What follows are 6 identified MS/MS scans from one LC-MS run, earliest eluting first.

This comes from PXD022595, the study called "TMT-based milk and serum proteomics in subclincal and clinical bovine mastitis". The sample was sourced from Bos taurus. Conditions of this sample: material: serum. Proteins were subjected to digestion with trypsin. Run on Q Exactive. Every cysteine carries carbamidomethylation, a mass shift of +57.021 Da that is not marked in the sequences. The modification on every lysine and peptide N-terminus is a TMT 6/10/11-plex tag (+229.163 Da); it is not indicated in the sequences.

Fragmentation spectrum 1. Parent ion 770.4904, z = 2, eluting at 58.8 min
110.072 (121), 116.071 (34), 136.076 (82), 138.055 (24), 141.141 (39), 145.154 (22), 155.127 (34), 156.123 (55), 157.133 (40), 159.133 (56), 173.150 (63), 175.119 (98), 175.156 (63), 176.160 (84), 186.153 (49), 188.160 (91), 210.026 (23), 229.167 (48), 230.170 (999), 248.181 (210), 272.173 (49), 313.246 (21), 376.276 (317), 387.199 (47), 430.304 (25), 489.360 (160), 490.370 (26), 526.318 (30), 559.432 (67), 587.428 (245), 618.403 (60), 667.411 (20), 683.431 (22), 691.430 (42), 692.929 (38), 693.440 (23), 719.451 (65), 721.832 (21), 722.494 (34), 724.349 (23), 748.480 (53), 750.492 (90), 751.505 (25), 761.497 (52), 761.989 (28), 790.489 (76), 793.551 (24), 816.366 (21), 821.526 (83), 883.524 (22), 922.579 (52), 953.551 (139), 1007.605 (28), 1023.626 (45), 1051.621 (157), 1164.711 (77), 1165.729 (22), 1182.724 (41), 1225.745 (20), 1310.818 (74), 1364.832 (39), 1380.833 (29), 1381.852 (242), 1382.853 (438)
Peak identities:
- y1, 376.276
- y2, 489.360
- y3, 618.403
- y4, 719.451
- y5, 790.489
- y6, 953.551
- b1, 587.428
- b2, 750.492
- b3, 821.526
- b4, 922.579
- b5, 1051.621
- b5²⁺, 526.318
- b6, 1164.711
- a1, 559.432
- a2, 722.494
- a5, 1023.626
- Imm-Y, 136.076
- tag ion, 230.170
Match: KYATELK
Posterior probability: 0.99
Calculated mass: 1538.9641 Da | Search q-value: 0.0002 | Observed mass: 1538.966 Da | Stretches of unproven order: none

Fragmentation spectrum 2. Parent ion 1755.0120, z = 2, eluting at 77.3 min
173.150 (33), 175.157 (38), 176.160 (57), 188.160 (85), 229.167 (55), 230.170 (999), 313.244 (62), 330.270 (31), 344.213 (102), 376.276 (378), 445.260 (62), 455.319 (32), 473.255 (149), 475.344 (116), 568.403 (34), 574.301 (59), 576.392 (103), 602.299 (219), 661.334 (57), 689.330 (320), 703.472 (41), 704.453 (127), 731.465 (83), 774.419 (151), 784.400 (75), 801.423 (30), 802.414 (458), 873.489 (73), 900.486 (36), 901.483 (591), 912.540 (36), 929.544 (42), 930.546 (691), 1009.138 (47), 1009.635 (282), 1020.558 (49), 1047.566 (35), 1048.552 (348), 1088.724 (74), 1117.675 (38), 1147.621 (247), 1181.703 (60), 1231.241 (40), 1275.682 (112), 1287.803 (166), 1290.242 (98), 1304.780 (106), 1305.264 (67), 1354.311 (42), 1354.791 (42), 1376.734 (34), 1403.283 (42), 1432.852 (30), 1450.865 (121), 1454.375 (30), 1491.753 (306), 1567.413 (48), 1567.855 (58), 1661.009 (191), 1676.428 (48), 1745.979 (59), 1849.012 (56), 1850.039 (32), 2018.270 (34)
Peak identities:
- y1, 376.276
- y2, 475.344
- y3, 576.392
- y4, 704.453
- y6, 930.546
- y7, 1287.803
- y8, 1450.865
- y10, 1661.009
- y11, 2018.270
- y11²⁺, 1009.635
- y13²⁺, 1117.675
- y14²⁺, 1181.703
- y15²⁺, 1231.241
- y16²⁺, 1304.780
- y17²⁺, 1354.311
- y19²⁺, 1454.375
- b1, 344.213
- b2, 473.255
- b3, 602.299
- b4, 689.330
- b5, 802.414
- b6, 901.483
- b7, 1048.552
- b8, 1147.621
- b9, 1275.682
- b10, 1376.734
- b11, 1491.753
- b12, 1849.012
- b16²⁺, 1290.242
- b18²⁺, 1403.283
- y6-H2O, 912.540
- y8-H2O, 1432.852
- b5-H2O, 784.400
- a2, 445.260
- a3, 574.301
- a4, 661.334
- a5, 774.419
- a6, 873.489
- a7, 1020.558
- KP internal, 455.319
- KPI internal, 568.403
- KPIY internal, 731.465
- tag ion, 230.170
Match: NEESLVFVQTDKPIYKPEQTVK
Posterior probability: 0.99
Calculated mass: 3508.0000 Da | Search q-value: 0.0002 | Observed mass: 3508.009 Da | Stretches of unproven order: P13-I14, P17-E18

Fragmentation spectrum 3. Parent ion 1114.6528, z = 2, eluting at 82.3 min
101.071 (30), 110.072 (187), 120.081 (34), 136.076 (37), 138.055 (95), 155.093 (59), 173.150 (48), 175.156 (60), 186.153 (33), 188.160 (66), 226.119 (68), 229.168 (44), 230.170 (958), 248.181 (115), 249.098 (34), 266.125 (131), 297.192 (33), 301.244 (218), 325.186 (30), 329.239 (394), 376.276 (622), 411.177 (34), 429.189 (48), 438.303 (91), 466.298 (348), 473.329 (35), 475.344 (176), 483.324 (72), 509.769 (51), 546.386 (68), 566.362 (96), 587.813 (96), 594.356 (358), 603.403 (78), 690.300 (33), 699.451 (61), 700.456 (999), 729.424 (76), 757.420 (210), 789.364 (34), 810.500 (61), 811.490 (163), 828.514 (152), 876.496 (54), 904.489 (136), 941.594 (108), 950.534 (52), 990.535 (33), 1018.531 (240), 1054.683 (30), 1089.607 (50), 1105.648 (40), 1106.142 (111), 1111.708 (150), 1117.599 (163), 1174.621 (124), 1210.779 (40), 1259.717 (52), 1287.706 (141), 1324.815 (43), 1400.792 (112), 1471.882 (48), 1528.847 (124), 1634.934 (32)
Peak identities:
- y1, 376.276
- y2, 475.344
- y3, 546.386
- y4, 603.403
- y5, 700.456
- y6, 828.514
- y7, 941.594
- y8, 1054.683
- y9, 1111.708
- y10, 1210.779
- y11, 1324.815
- y12, 1471.882
- y13, 1634.934
- y15²⁺, 950.534
- b1, 329.239
- b2, 466.298
- b3, 594.356
- b4, 757.420
- b5, 904.489
- b6, 1018.531
- b7, 1117.599
- b8, 1174.621
- b8²⁺, 587.813
- b9, 1287.706
- b10, 1400.792
- b11, 1528.847
- y6-NH3, 811.490
- a1, 301.244
- a2, 438.303
- a3, 566.362
- a4, 729.424
- a5, 876.496
- a6, 990.535
- a7, 1089.607
- a9, 1259.717
- precursor-H2O²⁺, 1105.648
- precursor-NH3²⁺, 1106.142
- QP internal, 226.119
- HQ internal, 266.125
- PGAV internal, 325.186
- HQY internal, 429.189
- Imm-Q, 101.071
- Imm-H, 110.072
- Imm-F, 120.081
- Imm-Y, 136.076
- tag ion, 230.170
Match: VHQYFNVGLIQPGAVK
Posterior probability: 0.99
Calculated mass: 2227.2883 Da | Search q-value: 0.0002 | Observed mass: 2227.291 Da | Stretches of unproven order: none

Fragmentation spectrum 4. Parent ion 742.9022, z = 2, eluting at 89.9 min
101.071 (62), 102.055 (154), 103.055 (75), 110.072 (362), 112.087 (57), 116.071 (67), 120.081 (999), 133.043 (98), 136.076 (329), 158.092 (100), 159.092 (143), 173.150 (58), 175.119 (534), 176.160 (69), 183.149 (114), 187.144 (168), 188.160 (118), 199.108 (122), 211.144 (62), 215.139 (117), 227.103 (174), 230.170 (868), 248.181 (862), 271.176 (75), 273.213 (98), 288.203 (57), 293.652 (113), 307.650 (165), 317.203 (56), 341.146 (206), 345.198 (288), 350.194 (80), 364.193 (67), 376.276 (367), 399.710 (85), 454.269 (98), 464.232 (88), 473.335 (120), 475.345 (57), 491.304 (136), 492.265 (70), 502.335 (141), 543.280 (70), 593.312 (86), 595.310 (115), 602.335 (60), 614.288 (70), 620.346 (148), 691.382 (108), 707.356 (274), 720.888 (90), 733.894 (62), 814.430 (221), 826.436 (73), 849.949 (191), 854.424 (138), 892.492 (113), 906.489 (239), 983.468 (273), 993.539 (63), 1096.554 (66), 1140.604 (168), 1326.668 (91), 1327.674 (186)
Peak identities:
- y1, 175.119
- y2, 288.203
- y4, 502.335
- y7, 892.492
- y8, 993.539
- y9, 1140.604
- b1, 345.198
- b2, 492.265
- b3, 593.312
- b4, 707.356
- b5, 854.424
- b6, 983.468
- b7, 1096.554
- y1-NH3, 158.092
- y2-NH3, 271.176
- a1, 317.203
- a5, 826.436
- precursor-H2O²⁺, 733.894
- Imm-E, 102.055
- Imm-R-NH3, 112.087
- Imm-F, 120.081
- tag ion, 230.170
Match: DFTNFEITIR
Posterior probability: 0.99
Calculated mass: 1483.7874 Da | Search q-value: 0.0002 | Observed mass: 1483.790 Da | Stretches of unproven order: none

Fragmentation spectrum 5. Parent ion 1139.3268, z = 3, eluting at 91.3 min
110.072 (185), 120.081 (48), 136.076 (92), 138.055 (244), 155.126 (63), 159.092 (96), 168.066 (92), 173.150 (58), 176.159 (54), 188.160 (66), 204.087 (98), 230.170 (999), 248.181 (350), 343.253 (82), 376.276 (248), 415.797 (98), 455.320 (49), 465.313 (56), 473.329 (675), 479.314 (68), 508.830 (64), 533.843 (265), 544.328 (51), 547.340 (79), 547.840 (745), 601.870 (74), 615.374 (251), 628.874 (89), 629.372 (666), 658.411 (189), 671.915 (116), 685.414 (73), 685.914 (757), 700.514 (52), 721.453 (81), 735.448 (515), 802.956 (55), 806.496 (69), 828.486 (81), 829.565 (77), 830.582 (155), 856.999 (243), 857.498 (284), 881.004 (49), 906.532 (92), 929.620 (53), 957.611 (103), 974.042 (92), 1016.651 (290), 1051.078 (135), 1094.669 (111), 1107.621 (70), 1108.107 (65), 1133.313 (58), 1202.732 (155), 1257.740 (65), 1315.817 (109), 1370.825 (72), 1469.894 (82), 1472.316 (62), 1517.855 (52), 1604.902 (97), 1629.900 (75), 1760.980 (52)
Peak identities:
- y1, 376.276
- y2, 473.329
- y3, 830.582
- y3²⁺, 415.797
- y5, 1016.651
- y5²⁺, 508.830
- y6, 1202.732
- y6²⁺, 601.870
- y7, 1315.817
- y7²⁺, 658.411
- y10, 1604.902
- y10²⁺, 802.956
- y12, 1760.980
- y12²⁺, 881.004
- y13²⁺, 974.042
- b1, 343.253
- b2, 700.514
- b3, 829.565
- b5, 957.611
- b5²⁺, 479.314
- b6, 1094.669
- b6²⁺, 547.840
- b7, 1257.740
- b7²⁺, 629.372
- b8, 1370.825
- b8²⁺, 685.914
- b9, 1469.894
- b9²⁺, 735.448
- b10²⁺, 828.486
- b11²⁺, 856.999
- b12²⁺, 906.532
- b15²⁺, 1051.078
- b16²⁺, 1107.621
- b20²⁺, 1472.316
- y2-H2O, 455.320
- a5, 929.620
- precursor-H2O³⁺, 1133.313
- KEG internal, 544.328
- Imm-H, 110.072
- Imm-Y, 136.076
- Imm-W, 159.092
- tag ion, 230.170
- b11²⁺ M+1, 857.498
Match: LKEGAHYLVWGVSSDLWGEKPK
Posterior probability: 0.99
Calculated mass: 3414.9475 Da | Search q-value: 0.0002 | Observed mass: 3414.959 Da | Stretches of unproven order: G4-A5, S13-D15, G18-E19

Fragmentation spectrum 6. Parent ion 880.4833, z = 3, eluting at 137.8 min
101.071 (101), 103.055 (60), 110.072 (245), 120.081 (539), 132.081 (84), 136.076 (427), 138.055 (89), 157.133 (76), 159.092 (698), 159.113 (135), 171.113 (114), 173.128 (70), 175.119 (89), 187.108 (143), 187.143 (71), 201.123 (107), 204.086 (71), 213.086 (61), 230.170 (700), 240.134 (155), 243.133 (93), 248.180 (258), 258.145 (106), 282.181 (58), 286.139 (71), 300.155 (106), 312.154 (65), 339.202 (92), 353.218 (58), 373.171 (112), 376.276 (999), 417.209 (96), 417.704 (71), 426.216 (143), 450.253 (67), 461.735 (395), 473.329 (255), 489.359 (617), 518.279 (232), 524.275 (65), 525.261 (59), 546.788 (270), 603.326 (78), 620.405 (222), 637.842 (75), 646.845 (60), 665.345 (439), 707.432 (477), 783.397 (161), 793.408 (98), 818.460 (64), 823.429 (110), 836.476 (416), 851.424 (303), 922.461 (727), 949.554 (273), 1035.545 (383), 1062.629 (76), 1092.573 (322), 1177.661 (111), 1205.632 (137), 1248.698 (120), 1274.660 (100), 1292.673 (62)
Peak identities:
- y1, 376.276
- y2, 489.359
- y3, 620.405
- y4, 707.432
- y5, 836.476
- y6, 949.554
- y7, 1062.629
- y8, 1177.661
- y9, 1248.698
- b2, 450.253
- b4, 665.345
- b5, 851.424
- b6, 922.461
- b7, 1035.545
- b8, 1092.573
- b9, 1205.632
- b10, 1292.673
- y5-H2O, 818.460
- b10-H2O, 1274.660
- a5, 823.429
- SV-CO internal, 159.113
- IG internal, 171.113
- LS-CO internal, 173.128
- SV internal, 187.108
- LS internal, 201.123
- GLS-H2O internal, 240.134
- IE internal, 243.133
- GLS internal, 258.145
- VAD internal, 286.139
- ADL internal, 300.155
- SVAD internal, 373.171
- Imm-Y, 136.076
- Imm-W, 159.092
- tag ion, 230.170
Match: GYTNWAIGLSVADLIESMLK
Posterior probability: 0.90
Calculated mass: 2638.4446 Da | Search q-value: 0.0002 | Observed mass: 2638.428 Da | Stretches of unproven order: G1-Y2, T3-N4